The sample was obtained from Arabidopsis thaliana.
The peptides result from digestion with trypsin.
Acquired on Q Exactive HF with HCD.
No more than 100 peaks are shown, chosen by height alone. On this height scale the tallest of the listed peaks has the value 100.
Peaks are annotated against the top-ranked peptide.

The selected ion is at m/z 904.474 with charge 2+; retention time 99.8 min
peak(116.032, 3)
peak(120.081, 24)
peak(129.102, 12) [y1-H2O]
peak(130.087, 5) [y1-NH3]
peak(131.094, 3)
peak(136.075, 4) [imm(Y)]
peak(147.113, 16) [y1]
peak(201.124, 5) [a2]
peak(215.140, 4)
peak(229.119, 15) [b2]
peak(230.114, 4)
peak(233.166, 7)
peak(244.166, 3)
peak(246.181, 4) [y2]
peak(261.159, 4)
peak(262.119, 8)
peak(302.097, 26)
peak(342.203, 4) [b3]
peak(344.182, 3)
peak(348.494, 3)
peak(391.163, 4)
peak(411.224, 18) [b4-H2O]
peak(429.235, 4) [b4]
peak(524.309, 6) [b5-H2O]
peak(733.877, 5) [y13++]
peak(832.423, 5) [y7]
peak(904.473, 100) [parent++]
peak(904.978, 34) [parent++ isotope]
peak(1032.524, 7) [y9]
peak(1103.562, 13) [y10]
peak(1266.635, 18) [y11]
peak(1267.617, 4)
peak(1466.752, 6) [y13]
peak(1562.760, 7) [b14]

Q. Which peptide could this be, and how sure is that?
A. DLLSIYASLGREDEVK 0.99

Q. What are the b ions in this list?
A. b2, b3, b4 and b14.

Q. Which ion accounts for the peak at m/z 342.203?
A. The signal at m/z 342.203 corresponds to b3, namely the first 3 residues (DLL), charge 1+.